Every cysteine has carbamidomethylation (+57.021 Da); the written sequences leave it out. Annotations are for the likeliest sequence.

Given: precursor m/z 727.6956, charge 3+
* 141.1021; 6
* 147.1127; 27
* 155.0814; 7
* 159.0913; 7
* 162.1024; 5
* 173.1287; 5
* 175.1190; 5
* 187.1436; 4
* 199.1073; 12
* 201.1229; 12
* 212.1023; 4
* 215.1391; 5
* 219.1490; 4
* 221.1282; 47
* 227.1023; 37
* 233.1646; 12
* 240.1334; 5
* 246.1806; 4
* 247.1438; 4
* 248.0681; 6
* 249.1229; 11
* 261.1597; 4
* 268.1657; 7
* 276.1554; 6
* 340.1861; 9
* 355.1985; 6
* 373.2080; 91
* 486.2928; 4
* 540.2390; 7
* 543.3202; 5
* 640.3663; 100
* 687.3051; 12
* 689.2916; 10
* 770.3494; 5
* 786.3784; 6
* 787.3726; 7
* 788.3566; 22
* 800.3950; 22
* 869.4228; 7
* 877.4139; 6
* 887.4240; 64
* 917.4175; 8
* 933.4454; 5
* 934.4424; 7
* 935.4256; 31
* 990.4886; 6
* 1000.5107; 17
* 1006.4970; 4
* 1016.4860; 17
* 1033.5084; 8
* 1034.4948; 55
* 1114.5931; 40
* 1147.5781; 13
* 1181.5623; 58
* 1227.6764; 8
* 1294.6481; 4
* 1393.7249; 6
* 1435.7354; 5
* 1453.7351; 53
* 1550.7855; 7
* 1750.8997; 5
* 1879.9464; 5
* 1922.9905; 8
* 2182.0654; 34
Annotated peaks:
147.1127: y1 +K
276.1554: y2 +E
373.2080: y3 +P
486.2928: y4 +L
640.3663: y6 +PG
800.3950: y7 +C
887.4240: y8 +S
1000.5107: y9 +I
1147.5781: y10 +F
1393.7249: y12 +FV
249.1229: b2 +TF
689.2916: b6
788.3566: b7 +V
935.4256: b8 +F
1034.4948: b9 +V
1181.5623: b10 +F
1294.6481: b11 +I
355.1985: y3-H2O
869.4228: y8-H2O
770.3494: b7-H2O
917.4175: b8-H2O
1016.4860: b9-H2O
221.1282: a2
1006.4970: a9
155.0814: int(PG)
173.1287: int(IS-CO)
199.1073: int(PE-CO)
201.1229: int(IS)
219.1490: int(VF-CO)
227.1023: int(PE)
233.1646: int(FI-CO)
247.1438: int(VF)
248.0681: int(SC)
261.1597: int(FI)
268.1657: int(PGL)
340.1861: int(LPE)
Candidate peptides:
1. TFTSN[+0.9840]HVFVFISCPGLPEK [95%]
Modifications: deamidation on N5; Chemical formula: C101H149N23O29S; Mass error: +1.7 ppm; Bonds covered: 13 of 18; Protein: Acetyl-CoA carboxylase (pod-2, H2L0M0); Location: 1344-1362; Taxon: Caenorhabditis elegans; Residues whose order the peaks leave open: T1-F2, T3-H6, P14-G15

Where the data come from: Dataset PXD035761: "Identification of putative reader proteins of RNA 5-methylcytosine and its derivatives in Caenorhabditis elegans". Organism: Caenorhabditis elegans. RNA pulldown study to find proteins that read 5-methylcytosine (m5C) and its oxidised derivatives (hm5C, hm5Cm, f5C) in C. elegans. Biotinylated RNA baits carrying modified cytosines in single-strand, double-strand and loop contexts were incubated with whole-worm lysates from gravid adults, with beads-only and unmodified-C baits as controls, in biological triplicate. Experimental condition: material: whole worm lysate, RNA bait pulldown; time: gravid adult; medium: NGM plates with E. coli HB101. Protein cleavage by trypsin. The mass spectrometer was Q Exactive. Fragment peaks have been charge-reduced to 1+ wherever their charge could be determined.